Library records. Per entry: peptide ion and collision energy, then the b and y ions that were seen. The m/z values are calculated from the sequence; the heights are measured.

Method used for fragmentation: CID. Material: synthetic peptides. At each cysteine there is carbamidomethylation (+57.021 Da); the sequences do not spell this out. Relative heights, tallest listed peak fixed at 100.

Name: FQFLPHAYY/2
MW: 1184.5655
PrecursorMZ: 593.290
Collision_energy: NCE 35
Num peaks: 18
182.081 3 y1
276.134 53 b2
277.124 5 y4++
345.145 5 y2
416.182 2 y3
421.221 3 b7++
423.203 24 b3
502.753 22 b8++
519.756 5 y8++
536.287 17 b4
553.241 4 y4
633.340 1 b5
650.293 54 y5
763.377 27 y6
770.398 4 b6
841.436 7 b7
910.446 100 y7
1004.499 9 b8

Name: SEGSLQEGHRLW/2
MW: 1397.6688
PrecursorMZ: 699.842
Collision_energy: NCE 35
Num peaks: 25
205.097 1 y1
217.082 2 b2
274.103 3 b3
318.181 10 y2
361.135 4 b4
463.236 2 y7++
474.219 44 b5
519.778 10 y8++
541.255 83 b10++
563.294 11 y9++
591.804 90 y10++
597.797 100 b11++
602.278 4 b6
611.341 22 y4
656.326 6 y11++
668.363 67 y5
731.321 5 b7
788.342 2 b8
797.405 44 y6
925.401 55 b9
1038.548 9 y8
1081.502 20 b10
1125.580 2 y9
1182.601 8 y10
1194.586 2 b11

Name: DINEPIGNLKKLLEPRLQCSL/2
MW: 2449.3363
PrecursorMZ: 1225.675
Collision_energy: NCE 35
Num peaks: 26
853.405 1 b8
856.498 2 y14++
873.461 100 y7
885.009 3 y15++
966.489 5 b9
972.568 2 b17++
990.077 42 y17++
1002.504 19 y8
1036.597 4 b18++
1054.598 4 y18++
1094.584 2 b10
1111.620 6 y19++
1115.588 20 y9
1116.612 8 b19++
1160.128 7 b20++
1168.162 49 y20++
1228.672 7 y10
1335.763 5 b12
1356.767 23 y11
1448.847 11 b13
1484.862 12 y12
1577.890 33 b14
1597.946 6 y13
1711.989 2 y14
1769.010 7 y15
1979.147 4 y17

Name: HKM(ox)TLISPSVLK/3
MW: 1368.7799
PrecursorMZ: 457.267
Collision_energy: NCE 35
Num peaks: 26
147.113 2 y1
207.102 1 b3++
257.626 2 b4++
260.197 5 y2
266.161 3 b2
272.179 12 y5++
314.168 27 b5++
315.695 20 y6++
359.265 2 y3
370.710 37 b6++
372.237 7 y7++
413.197 6 b3
414.226 12 b7++
428.779 6 y8++
446.297 6 y4
514.244 6 b4
543.350 43 y5
555.802 10 b10++
612.344 14 b11++
616.868 4 y11++
627.328 12 b5
630.382 100 y6
740.412 6 b6
743.466 70 y7
827.444 3 b7
856.550 1 y8

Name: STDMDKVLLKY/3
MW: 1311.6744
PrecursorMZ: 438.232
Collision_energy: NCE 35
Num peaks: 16
182.081 5 y1
189.087 10 b2
268.676 4 y4++
310.176 2 y2
318.210 4 y5++
339.642 1 b6++
382.257 2 y6++
389.176 2 b7++
423.260 15 y3
505.291 7 y8++
536.344 11 y4
562.805 100 y9++
566.308 4 b10++
613.328 8 y10++
678.276 2 b6
777.345 4 b7